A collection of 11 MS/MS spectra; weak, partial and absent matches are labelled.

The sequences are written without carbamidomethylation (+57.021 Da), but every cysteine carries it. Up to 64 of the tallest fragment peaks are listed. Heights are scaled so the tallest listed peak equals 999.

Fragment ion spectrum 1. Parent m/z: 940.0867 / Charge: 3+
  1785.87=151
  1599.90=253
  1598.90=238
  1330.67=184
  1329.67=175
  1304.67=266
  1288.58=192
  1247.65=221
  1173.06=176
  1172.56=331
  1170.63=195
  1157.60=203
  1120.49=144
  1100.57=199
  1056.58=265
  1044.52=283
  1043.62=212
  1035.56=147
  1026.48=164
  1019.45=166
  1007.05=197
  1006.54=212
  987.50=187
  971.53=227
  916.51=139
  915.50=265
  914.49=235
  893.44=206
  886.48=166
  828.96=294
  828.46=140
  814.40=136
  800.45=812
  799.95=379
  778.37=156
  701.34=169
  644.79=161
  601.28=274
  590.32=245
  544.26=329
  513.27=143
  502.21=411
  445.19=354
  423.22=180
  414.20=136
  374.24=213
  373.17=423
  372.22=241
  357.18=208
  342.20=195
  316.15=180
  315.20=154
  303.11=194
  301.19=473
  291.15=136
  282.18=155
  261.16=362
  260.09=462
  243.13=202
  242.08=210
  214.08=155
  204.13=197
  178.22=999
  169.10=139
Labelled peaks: no assignments
First choice: unknown

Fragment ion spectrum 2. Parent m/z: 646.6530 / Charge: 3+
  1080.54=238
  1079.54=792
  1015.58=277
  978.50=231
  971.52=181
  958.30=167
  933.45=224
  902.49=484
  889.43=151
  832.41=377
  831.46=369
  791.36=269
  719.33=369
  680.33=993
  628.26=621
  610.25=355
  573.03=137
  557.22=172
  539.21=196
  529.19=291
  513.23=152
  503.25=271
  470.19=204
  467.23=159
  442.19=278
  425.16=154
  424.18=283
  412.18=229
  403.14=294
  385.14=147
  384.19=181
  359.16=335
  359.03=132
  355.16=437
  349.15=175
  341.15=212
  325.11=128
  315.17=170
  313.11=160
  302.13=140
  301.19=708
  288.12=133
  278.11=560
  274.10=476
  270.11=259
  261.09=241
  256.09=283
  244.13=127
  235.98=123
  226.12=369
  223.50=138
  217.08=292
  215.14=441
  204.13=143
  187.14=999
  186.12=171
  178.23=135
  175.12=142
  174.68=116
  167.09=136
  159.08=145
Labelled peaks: 832.41 (y14^2); 889.43 (y15^2); 274.10 (b2); 256.09 (b2-H2O)
First choice: CINGKQT[Phospho]LPELTQNLK as its M+1 isotope
Estimated confidence: very low
Other contenders: CIN[Deamidated]GKQT[Phospho]LPELTQNLK, very low; CINGKQT[Phospho]LPELTQ[Deamidated]NLK, very low; CINGKQTLPELT[Phospho]Q[Deamidated]NLK, very low

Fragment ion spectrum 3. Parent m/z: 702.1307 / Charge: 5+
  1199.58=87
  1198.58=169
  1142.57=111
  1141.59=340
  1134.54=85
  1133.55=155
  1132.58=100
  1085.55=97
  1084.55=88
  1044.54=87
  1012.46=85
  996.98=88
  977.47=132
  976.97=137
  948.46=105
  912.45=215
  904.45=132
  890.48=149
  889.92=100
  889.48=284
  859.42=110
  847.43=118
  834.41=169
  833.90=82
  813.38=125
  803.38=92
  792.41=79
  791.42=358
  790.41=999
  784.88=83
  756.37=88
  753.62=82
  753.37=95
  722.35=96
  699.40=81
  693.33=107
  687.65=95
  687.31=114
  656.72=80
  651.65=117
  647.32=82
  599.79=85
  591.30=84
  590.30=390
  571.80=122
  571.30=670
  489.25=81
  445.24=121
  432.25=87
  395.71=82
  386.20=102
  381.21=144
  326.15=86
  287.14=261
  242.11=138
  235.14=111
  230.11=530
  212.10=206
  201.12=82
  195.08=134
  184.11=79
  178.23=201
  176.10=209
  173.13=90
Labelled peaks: no assignments
First choice: unidentified

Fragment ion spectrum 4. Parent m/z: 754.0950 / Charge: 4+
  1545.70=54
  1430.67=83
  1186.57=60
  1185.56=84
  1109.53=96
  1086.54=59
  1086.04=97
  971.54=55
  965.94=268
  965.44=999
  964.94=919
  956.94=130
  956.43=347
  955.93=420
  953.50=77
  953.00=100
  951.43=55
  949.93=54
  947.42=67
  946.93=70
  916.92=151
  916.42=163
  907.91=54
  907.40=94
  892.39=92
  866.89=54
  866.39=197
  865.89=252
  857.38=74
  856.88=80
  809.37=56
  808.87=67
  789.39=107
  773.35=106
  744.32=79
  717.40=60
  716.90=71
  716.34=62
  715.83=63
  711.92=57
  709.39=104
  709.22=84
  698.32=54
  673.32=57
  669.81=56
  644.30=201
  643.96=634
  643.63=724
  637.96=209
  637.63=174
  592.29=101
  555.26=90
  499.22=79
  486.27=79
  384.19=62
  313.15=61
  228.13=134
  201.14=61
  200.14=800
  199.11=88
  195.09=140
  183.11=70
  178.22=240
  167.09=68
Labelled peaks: no assignments
First choice: unidentified

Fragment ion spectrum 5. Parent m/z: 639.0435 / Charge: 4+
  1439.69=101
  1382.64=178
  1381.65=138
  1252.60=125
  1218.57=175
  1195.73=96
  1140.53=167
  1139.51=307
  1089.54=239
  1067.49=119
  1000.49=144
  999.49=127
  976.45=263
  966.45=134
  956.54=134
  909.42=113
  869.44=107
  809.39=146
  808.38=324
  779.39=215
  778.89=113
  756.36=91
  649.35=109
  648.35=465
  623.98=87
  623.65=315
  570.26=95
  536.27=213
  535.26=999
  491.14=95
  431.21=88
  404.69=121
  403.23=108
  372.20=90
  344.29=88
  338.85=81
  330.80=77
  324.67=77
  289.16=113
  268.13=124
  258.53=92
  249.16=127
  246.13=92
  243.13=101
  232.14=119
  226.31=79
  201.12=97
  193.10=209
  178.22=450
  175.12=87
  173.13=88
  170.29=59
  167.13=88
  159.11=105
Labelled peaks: no assignments
First choice: unknown

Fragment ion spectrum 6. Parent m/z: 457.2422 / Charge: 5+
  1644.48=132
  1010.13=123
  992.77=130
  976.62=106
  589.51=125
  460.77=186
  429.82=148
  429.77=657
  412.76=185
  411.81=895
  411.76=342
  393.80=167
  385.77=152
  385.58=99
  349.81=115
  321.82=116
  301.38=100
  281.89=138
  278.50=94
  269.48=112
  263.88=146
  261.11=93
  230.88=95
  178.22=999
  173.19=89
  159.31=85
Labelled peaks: no assignments
First choice: unassigned

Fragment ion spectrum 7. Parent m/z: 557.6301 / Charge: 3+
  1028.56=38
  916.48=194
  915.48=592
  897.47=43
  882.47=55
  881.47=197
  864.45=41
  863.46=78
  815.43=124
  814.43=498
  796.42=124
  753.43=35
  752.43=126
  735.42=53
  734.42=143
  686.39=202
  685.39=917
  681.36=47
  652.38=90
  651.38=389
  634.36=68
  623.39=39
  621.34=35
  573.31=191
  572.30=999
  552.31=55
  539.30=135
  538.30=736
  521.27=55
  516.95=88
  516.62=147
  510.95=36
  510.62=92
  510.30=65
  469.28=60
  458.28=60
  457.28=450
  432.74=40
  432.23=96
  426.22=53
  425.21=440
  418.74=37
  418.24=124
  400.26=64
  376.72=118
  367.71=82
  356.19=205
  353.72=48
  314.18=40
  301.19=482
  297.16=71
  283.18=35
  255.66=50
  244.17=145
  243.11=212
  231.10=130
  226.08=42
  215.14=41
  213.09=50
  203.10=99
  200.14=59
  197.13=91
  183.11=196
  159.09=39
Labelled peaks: no assignments
First choice: no reliable match

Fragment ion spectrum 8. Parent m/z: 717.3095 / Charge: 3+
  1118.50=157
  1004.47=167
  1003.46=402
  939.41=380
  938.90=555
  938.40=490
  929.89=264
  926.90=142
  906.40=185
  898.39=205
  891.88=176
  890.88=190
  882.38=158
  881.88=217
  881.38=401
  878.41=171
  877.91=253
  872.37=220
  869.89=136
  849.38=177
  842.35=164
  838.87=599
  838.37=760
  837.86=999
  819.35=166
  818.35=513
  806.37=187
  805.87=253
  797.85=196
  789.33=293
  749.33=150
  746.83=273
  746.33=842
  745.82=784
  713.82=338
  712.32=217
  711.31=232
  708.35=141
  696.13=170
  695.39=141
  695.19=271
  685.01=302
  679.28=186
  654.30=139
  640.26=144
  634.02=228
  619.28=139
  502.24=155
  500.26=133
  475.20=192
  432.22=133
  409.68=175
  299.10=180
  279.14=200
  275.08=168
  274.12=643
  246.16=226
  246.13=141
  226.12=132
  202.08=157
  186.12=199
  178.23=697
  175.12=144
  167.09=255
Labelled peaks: no assignments
First choice: none found

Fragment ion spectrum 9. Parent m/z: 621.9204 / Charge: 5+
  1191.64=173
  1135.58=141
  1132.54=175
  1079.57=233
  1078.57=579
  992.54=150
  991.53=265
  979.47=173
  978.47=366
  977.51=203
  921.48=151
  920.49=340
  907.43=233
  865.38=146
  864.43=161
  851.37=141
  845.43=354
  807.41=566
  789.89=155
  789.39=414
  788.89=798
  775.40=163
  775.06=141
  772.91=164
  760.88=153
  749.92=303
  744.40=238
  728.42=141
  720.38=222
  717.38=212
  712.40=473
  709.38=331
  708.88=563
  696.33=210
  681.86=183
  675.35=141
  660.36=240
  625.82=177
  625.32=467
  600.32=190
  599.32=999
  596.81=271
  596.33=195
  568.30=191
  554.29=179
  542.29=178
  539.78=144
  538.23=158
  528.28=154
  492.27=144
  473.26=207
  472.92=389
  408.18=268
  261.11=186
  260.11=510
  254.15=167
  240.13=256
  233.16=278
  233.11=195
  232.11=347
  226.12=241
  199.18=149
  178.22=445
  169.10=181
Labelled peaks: no assignments
First choice: unassigned

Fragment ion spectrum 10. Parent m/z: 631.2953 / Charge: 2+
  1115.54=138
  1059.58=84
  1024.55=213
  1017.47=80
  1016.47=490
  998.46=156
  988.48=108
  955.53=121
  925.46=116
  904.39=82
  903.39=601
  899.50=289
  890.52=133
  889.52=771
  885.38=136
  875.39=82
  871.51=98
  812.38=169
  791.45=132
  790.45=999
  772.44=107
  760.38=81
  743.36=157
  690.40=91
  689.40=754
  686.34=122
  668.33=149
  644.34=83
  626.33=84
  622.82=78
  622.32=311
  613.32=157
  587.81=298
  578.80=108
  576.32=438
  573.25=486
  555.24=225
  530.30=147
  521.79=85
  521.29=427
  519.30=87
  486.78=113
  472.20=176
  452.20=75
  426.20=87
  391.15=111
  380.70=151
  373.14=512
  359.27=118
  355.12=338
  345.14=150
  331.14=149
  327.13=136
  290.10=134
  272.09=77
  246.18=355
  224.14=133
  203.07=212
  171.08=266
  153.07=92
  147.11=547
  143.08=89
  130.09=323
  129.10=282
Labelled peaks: 147.11 (y1); 689.40 (y5); 790.45 (y6); 889.52 (y7); 373.14 (b3); 472.20 (b4); 573.25 (b5); 129.10 (y1-H2O); 130.09 (y1-NH3); 355.12 (b3-H2O); 555.24 (b5-H2O); 345.14 (a3); 1017.47 (y8 or b9-H3PO4); 1115.54 (b9 or y9-NH3); 622.32 (precursor-H2O^2); 690.40 (y5 iso1); 890.52 (y7 iso1)
First choice: EDKVTN[Deamidated]FS[Phospho]LK
Estimated confidence: moderate
Other contenders: EDKVT[Phospho]N[Deamidated]FSLK, very low; EDKVTNFS[Phospho]LK as its M+1 isotope, very low

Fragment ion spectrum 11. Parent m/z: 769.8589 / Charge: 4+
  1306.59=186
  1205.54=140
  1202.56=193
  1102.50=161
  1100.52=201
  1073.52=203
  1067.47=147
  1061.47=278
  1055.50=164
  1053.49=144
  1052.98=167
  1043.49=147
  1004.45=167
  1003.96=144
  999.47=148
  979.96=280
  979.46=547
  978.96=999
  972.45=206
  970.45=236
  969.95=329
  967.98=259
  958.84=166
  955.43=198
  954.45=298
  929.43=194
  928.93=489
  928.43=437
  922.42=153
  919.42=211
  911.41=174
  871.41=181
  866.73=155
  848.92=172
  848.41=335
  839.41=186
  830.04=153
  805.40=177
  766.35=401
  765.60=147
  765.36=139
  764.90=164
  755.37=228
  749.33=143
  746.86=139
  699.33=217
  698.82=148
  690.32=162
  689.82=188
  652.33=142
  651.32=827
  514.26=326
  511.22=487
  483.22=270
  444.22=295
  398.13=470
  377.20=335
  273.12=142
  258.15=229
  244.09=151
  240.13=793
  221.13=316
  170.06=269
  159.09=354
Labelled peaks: no assignments
First choice: not identified

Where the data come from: The analysed material came from Plasmodium berghei anka. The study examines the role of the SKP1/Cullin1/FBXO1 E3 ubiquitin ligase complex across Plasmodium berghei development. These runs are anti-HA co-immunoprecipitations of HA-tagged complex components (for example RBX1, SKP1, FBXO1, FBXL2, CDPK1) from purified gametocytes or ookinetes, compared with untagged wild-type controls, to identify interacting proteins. Fragments were measured at unit resolution, so match them within 0.5 m/z.